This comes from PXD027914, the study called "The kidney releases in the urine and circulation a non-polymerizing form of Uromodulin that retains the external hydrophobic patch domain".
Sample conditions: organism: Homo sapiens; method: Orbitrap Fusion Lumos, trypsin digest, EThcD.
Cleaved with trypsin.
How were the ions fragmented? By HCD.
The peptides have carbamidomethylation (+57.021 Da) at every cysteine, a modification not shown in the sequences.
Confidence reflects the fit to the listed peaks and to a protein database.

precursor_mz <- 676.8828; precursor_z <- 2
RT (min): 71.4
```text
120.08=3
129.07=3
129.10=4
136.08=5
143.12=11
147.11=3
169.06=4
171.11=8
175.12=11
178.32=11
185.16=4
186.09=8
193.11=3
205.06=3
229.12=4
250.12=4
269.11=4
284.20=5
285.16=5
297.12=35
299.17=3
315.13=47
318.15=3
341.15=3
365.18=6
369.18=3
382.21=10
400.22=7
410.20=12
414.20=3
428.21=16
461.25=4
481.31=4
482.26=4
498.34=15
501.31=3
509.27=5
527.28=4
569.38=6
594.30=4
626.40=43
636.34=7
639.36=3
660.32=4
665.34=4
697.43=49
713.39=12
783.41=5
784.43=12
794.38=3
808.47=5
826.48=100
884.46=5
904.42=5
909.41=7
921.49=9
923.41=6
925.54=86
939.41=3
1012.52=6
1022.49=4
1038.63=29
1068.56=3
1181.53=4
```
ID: EGQIVEAGAPLIR
Posterior probability: 75%
Other candidates: EGQIVEAGAPLLR, probability 25%
Mass alone cannot separate the I and L versions.
Measured neutral mass: 1351.751 Da
Fragment matches (best match):
129.07 int AG
169.06 b2-H2O
175.12 y1
186.09 int GQ
229.12 int VE
297.12 b3-H2O
299.17 int GQI
315.13 b3
400.22 a4
410.20 b4-H2O
428.21 b4
481.31 y4-NH3
498.34 y4
509.27 b5-H2O
527.28 b5
569.38 y5
626.40 y6
697.43 y7
808.47 y8-H2O
826.48 y8
925.54 y9
1038.63 y10